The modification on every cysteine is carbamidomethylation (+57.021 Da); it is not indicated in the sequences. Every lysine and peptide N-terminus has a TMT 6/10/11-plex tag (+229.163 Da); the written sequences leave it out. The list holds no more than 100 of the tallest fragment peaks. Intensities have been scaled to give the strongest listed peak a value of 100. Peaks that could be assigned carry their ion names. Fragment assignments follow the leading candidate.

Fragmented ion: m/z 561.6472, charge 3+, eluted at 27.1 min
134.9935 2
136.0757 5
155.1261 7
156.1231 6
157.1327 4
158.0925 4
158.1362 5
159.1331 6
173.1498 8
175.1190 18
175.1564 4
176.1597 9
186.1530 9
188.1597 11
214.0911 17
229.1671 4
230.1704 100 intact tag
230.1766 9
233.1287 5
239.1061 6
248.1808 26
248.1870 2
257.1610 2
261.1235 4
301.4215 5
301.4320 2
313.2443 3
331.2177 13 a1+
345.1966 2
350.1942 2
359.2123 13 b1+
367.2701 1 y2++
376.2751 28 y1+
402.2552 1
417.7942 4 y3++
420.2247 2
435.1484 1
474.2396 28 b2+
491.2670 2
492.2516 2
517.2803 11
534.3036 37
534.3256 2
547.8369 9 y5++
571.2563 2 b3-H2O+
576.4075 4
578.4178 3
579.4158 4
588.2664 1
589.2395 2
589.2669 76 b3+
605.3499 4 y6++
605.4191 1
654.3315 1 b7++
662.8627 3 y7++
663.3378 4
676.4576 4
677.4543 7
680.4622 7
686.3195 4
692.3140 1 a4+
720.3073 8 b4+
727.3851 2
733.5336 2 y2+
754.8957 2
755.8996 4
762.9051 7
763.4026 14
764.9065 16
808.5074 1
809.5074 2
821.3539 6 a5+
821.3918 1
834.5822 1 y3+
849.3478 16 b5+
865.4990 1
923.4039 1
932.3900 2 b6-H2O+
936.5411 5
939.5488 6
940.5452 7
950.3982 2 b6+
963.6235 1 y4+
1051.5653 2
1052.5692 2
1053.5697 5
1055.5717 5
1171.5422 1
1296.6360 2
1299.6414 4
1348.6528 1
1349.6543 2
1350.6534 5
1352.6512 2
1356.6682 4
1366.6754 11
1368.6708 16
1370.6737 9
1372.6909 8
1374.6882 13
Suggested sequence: EDDMETKK - high
Chemical formula: C63[13C]12H126N13[15N]3O24S
Error: +1.9 ppm
Bond coverage: 7 of 7
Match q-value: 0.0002
From protein: Protein phosphatase methylesterase 1 (Ppme1, Q8BVQ5)
Location: 274-281

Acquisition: The sample was prepared from Mus musculus. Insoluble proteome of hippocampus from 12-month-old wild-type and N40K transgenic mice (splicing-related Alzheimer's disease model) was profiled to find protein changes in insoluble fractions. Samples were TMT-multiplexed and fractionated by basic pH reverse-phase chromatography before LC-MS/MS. Recorded for this sample: run type: fraction series; material: hippocampus; time: 12 months of age; extract: RIPA-insoluble fraction (8 M urea, 2% SDS); tmt mix: wild type and N40K transgenic; fraction: 25. Digestion protease: trypsin. Spectra from Q Exactive HF, fragmentation method HCD.